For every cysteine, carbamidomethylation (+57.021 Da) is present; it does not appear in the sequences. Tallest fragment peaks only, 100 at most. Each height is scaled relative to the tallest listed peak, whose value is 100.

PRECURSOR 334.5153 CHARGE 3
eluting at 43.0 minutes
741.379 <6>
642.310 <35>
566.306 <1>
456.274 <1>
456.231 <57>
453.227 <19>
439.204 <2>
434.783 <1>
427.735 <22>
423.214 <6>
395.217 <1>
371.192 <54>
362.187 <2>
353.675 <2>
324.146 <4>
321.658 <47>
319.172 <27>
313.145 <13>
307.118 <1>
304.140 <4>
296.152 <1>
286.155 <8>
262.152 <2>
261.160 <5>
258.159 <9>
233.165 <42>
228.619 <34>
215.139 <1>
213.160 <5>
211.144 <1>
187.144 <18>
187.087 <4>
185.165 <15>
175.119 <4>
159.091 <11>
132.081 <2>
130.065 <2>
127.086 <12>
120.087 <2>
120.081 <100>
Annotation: 120.08: immonium F | 456.23: y4 | 371.19: y6^2 | 321.66: y5^2 | 233.17: a2 | 642.31: y5 | 228.62: y4^2 | 319.17: y3 | 427.74: y7^2 | 185.17: int(IV-CO) | 313.15: y5-NH3^2 | 159.09: immonium W | 258.16: int(VW-CO) | 286.16: int(VW) | 741.38: y6 | 423.21: int(VWH) | 261.16: b2 | 213.16: int(IV) | 175.12: y1 | 324.15: int(WH) | 439.20: y4-NH3 | 262.15: y2 | 362.19: y6-H2O^2 | 296.15: int(WH-CO)
Assignment: FIVWHGSR, 99%
Calculated mass: 1000.5243 Da
Intensity explained: 88%
Bond coverage: 7 of 7
Precursor neutral mass: 1000.524 Da
Order not shown by the fragments: none

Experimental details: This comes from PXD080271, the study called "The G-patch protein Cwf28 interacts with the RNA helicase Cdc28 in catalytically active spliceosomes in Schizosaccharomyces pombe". Sample organism: Schizosaccharomyces pombe. The proteins were cleaved with trypsin. Instrument: LTQ Orbitrap Elite; fragmentation: HCD.